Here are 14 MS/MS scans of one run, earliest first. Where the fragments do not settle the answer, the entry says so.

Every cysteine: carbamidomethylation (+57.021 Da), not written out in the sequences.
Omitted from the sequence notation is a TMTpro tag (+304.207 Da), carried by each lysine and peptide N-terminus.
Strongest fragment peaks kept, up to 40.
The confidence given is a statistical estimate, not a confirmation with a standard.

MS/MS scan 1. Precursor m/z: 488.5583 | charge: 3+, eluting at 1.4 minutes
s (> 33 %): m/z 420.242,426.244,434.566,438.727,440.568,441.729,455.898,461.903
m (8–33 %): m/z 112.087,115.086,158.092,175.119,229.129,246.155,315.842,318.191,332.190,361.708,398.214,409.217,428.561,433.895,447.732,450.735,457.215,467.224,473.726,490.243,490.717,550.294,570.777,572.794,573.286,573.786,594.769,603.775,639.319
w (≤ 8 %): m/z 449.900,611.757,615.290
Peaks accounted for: 112.087 is R-NH3 immonium, 158.092 is y1-NH3, 175.119 is y1, 229.129 is y2-NH3, 246.155 is y2, 332.190 is b3++, 420.242 is b1, 426.244 is y4-CH4SO, 438.727 is b6-H3PO4++, 455.898 is precursor-H3PO4+++, 467.224 is precursor-CH4SO+++, 473.726 is y9-H3PO4++, 490.243 is y4
ID: DSRSGS(ph)PM(ox)AR (good); alternatively DSRSGS(ph)P(ox)MAR (speculative); alternatively DSRS(ph)GSPM(ox)AR (speculative)
Modifications: phosphorylation on S6 and oxidation on M8 | Calculated mass: 1462.6560 Da | Cleavages seen: 5 of 9 | Species: Homo sapiens

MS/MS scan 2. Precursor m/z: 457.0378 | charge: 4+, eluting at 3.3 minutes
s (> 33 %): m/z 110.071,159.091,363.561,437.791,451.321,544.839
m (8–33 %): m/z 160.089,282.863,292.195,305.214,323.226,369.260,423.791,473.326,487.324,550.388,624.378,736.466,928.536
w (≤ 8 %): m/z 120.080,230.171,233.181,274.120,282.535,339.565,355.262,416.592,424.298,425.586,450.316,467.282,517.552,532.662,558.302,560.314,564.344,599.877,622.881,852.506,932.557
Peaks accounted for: 110.071 is H immonium, 159.091 is W immonium, 292.195 is b2+++, 305.214 is cleaved tag, 363.561 is b4+++, 369.260 is b1++, 425.586 is b5+++, 437.791 is b2++, 451.321 is y1, 487.324 is b3++, 544.839 is b4++, 550.388 is y2, 736.466 is y3, 932.557 is y5-H2O
ID: KHVDWVK isolated at M+1 (firm)
Modifications: only the fixed ones | Calculated mass: 1823.1239 Da | Cleavages seen: 6 of 6 | Species: Homo sapiens

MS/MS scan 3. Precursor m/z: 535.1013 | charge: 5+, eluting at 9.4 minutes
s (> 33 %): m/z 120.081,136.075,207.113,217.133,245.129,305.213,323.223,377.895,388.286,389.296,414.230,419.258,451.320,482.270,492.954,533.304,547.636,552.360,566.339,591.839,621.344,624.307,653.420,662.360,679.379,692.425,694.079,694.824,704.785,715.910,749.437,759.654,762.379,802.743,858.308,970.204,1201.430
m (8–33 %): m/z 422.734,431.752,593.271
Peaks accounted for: 120.081 is F immonium, 136.075 is Y immonium, 305.213 is cleaved tag, 419.258 is b1, 431.752 is y5-NH3++, 451.320 is y1, 552.360 is y2, 653.420 is y3, 662.360 is b3, 749.437 is y8++
ID: NWGLSFYADKPETTK isolated at M+2 (fair)

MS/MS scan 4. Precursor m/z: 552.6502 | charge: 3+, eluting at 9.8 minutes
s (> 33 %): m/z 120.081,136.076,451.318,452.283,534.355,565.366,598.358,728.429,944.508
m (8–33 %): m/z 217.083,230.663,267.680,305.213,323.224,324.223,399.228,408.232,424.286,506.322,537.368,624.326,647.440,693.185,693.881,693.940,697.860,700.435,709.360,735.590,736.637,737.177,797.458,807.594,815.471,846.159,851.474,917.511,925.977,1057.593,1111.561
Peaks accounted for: 120.081 is F immonium, 136.076 is Y immonium, 217.083 is int SE, 305.213 is cleaved tag, 424.286 is a1, 451.318 is y1, 452.283 is b1, 534.355 is y2-CH4SO, 537.368 is a2, 565.366 is b2, 598.358 is y2, 647.440 is y3-CH4SO, 700.435 is a3, 728.429 is b3, 797.458 is b4-H2O, 815.471 is b4, 944.508 is b5, 1057.593 is b6
ID: FLYSELM(ox)K isolated at M+1 (firm)
Modifications: oxidation on M7 | Calculated mass: 1653.9297 Da | Cleavages seen: 7 of 7 | Species: Homo sapiens

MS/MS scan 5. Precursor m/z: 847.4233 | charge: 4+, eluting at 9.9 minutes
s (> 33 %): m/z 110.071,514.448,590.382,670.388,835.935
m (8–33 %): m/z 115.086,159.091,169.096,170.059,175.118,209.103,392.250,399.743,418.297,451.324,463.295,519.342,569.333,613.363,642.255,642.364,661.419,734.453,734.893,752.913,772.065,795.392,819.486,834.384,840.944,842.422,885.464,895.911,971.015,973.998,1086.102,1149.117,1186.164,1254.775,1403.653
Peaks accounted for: 159.091 is W immonium, 175.118 is y1, 734.893 is b8++, 834.384 is y7-H2O, 835.935 is b10++, 885.464 is b11++, 1403.653 is y12
ID: KPGCSSWGMAVNVYSTSITQETMSR isolated at M+1 (tentative); alternatively KPGCSSWGMAVN(deam)VYSTSITQETMSR (speculative)

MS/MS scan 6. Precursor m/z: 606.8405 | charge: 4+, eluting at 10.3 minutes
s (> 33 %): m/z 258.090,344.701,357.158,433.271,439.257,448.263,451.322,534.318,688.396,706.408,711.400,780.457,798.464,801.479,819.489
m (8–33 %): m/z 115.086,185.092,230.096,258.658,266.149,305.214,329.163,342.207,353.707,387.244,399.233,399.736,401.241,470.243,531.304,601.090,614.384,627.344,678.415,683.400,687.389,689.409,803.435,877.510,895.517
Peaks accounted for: none
ID: unidentified

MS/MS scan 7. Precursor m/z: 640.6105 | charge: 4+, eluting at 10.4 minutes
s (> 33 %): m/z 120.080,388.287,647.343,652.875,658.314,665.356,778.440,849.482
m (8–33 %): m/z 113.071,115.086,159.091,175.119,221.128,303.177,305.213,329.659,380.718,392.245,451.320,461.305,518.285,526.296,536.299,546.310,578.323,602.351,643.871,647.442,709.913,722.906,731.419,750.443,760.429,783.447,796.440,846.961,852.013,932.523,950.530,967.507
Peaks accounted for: 120.080 is F immonium, 159.091 is W immonium, 175.119 is y1, 303.177 is y2, 305.213 is cleaved tag, 329.659 is y5++, 392.245 is b1, 578.323 is b2, 602.351 is y7++, 643.871 is y8-H2O++, 647.343 is b3-H2O, 647.442 is int TLK, 652.875 is y8++, 658.314 is y5, 665.356 is b3, 750.443 is a4, 760.429 is b4-H2O, 778.440 is b4, 849.482 is b5, 932.523 is b6-H2O, 950.530 is b6
ID: SWSLATFRTLKPEEQR isolated at M+2 (good)
Modifications: only the fixed ones | Calculated mass: 2556.4310 Da | Cleavages seen: 11 of 15 | Species: Homo sapiens

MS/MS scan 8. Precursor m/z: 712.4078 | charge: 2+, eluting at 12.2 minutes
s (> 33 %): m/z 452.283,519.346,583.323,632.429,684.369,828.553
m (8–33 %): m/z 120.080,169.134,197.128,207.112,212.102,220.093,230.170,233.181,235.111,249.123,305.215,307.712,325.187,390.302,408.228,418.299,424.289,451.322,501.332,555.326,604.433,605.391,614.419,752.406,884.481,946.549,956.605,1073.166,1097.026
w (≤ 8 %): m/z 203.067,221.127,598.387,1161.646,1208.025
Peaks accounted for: 120.080 is F immonium, 203.067 is y2-NH3, 220.093 is y2, 305.215 is cleaved tag, 325.187 is int PVQ, 390.302 is a1, 418.299 is b1, 501.332 is b2-H2O, 519.346 is b2, 604.433 is a3, 614.419 is b3-H2O, 632.429 is b3, 828.553 is b5, 956.605 is b6
ID: ITIPVQTFSN (firm)
Modifications: only the fixed ones | Calculated mass: 1422.8043 Da | Cleavages seen: 6 of 9 | Species: Homo sapiens

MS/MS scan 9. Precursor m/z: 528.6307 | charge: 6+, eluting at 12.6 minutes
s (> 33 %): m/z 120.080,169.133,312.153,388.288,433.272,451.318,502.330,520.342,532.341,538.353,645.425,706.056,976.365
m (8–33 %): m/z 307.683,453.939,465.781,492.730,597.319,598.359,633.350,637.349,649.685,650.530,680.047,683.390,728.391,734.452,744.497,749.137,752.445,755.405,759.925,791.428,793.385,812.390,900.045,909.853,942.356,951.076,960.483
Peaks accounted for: 120.080 is F immonium, 312.153 is int PVD, 433.272 is b2, 451.318 is y1, 465.781 is y6-H2O++, 520.342 is y2-H2O, 532.341 is b3, 538.353 is y2, 645.425 is b4, 734.452 is y8++, 744.497 is b5, 752.445 is y4
ID: GAVLVCDMSSNFLSKPVDVSK isolated at M+1 (good)
Modifications: only the fixed ones | Calculated mass: 3164.7395 Da | Cleavages seen: 8 of 20 | Species: Homo sapiens

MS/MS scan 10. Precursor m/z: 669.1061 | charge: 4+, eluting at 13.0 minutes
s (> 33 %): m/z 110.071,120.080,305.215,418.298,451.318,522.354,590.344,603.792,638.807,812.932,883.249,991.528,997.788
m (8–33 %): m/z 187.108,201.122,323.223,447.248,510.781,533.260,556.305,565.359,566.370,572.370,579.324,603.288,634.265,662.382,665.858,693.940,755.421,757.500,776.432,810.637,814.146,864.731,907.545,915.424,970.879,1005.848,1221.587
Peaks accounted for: 305.215 is cleaved tag, 418.298 is b1, 451.318 is y1, 522.354 is y2, 572.370 is b3
ID: LPGAICSLTCGGADIGTAMAK isolated at M+1 (tentative)

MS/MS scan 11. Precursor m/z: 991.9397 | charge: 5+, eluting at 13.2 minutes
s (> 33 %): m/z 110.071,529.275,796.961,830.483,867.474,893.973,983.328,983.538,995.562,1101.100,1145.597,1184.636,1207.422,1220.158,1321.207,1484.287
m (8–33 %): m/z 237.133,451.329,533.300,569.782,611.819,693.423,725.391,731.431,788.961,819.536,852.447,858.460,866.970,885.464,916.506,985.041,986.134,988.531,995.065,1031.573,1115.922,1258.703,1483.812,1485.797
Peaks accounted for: 110.071 is H immonium, 237.133 is int VH, 529.275 is y4, 533.300 is b2, 731.431 is b4, 796.961 is b9++, 852.447 is y7-H2O, 858.460 is y15-NH3++, 866.970 is y15++, 867.474 is y15++ isotope, 916.506 is y16++, 985.041 is y17++, 995.065 is b13++, 995.562 is b13++ isotope, 1031.573 is b7, 1101.100 is b15++, 1220.158 is y22++, 1258.703 is b18++, 1321.207 is y24++, 1483.812 is y27++
ID: NNVVSVNKEPVAEPDIMATNGVVHVITNVLQPPANRPQER isolated at M+1 (fair); alternatively NNVVSVNKEPVAEPDIMATN(deam)GVVHVITNVLQPPANRPQER (speculative)
Species: Homo sapiens

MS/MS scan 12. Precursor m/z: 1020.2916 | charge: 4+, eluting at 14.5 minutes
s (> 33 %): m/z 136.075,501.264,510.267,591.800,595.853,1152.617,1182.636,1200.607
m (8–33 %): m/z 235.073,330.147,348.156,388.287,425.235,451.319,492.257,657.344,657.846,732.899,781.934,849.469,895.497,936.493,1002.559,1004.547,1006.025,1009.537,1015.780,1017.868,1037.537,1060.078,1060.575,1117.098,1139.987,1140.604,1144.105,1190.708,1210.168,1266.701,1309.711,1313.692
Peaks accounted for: 136.075 is Y immonium, 235.073 is int M(ox)S, 330.147 is int LM(ox)S-H2O, 348.156 is int LM(ox)S, 451.319 is y1, 595.853 is y7++, 781.934 is y11++, 849.469 is b5, 895.497 is y13++, 936.493 is b6, 1002.559 is y15++, 1015.780 is precursor-NH3++++, 1037.537 is b7, 1060.078 is y16++, 1060.575 is y16++ isotope, 1117.098 is y17++, 1144.105 is y18-NH3++, 1152.617 is y18++, 1200.607 is b8, 1313.692 is b9
ID: LDTNTSTYLM(ox)SLLANDTLNIVASDHRPFTTK isolated at M+1 (good)
Modifications: oxidation on M10 | Calculated mass: 4076.1385 Da | Cleavages seen: 13 of 30 | Species: Homo sapiens

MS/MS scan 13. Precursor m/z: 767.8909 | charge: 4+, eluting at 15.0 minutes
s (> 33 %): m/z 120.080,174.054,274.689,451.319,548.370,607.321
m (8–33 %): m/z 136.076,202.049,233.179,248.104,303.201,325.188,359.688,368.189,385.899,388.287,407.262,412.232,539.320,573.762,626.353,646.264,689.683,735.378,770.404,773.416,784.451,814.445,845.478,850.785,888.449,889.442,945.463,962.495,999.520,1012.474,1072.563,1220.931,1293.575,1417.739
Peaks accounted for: 120.080 is F immonium, 136.076 is Y immonium, 325.188 is int PVQ, 368.189 is y6++, 607.321 is y5, 626.353 is b3, 735.378 is y6, 770.404 is b5, 1417.739 is b11
ID: ASYSGVSLFSNPVQYWEIQPSTFR isolated at M+1 (tentative)

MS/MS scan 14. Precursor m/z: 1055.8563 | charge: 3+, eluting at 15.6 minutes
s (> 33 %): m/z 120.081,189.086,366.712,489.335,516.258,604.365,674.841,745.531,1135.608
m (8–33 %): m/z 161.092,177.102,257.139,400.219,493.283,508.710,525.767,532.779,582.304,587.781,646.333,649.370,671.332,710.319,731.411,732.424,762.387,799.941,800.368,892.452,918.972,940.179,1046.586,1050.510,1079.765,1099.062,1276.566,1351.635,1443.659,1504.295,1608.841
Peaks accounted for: 120.081 is F immonium, 400.219 is int TGLQ, 489.335 is b2, 604.365 is b3, 732.424 is b4, 892.452 is b5, 1050.510 is b7, 1608.841 is b12
ID: LADQCTGLQGFLVFHSFGGGTGSGFTSL (tentative)

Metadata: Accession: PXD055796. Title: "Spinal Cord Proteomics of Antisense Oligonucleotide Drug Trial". Taxon: Homo sapiens. Conditions of this sample: run type: fraction series; material: spinal cord tissue; extract: high-pH reversed-phase peptide fraction; fraction: 24. The protease used was trypsin. MS/MS on Orbitrap Astral, fragmentation by HCD.